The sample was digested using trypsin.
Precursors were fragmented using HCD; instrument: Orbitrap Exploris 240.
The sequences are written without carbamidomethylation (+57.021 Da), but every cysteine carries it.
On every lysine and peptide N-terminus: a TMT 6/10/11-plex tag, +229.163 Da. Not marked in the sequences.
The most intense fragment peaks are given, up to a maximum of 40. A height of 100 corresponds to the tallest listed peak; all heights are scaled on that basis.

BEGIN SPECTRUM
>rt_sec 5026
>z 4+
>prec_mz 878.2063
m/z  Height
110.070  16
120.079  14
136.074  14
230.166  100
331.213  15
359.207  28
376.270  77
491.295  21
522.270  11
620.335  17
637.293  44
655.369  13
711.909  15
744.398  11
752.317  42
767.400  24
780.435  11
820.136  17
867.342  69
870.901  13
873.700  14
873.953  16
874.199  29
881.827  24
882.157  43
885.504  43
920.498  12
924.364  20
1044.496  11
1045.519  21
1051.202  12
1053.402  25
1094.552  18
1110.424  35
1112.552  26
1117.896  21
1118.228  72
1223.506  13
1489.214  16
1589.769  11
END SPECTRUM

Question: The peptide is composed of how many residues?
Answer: Length: 24 residues.

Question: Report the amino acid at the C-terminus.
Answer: Lysine, i.e. K.

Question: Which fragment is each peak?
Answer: 376.27 [y(1)] | 491.30 [y(2)] | 620.34 [y(3)] | 767.40 [y(4)] | 655.37 [y(7)^2] | 711.91 [y(8)^2] | 780.44 [y(9)^2] | 885.50 [y(11)^2] | 881.83 [y(19)^3] | 1051.20 [y(23)^3] | 359.21 [b(1)] | 522.27 [b(2)] | 637.29 [b(3)] | 752.32 [b(4)] | 867.34 [b(5)] | 924.36 [b(6)] | 1053.40 [b(7)] | 1110.42 [b(8)] | 1223.51 [b(9)] | 870.90 [b(13)^2] | 1044.50 [b(16)^2] | 1045.52 [b(23)^3] | 331.21 [a(1)] | 873.70 [parent-H2O^4] | 873.95 [parent-NH3^4] | 110.07 [imm H] | 120.08 [imm F] | 136.07 [imm Y] | 230.17 [tag ion] | 874.20 [parent-NH3^4 13C] | 882.16 [y(19)^3 13C]

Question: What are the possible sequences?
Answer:
- EYDDN(deam)GEGITIFRPLHLANKFEDK - confident

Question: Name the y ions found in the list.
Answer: y1, y2, y3, y4, y7, y8, y9, y11, y19 and y23.

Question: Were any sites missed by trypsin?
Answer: 1 found, after K20.

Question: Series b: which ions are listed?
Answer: b1, b2, b3, b4, b5, b6, b7, b8, b9, b13, b16 and b23.

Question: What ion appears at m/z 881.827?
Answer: m/z 881.827 is labelled y(19)^3, which refers to the last 19 residues (GEGITIFRPLHLANKFEDK), charge 3+.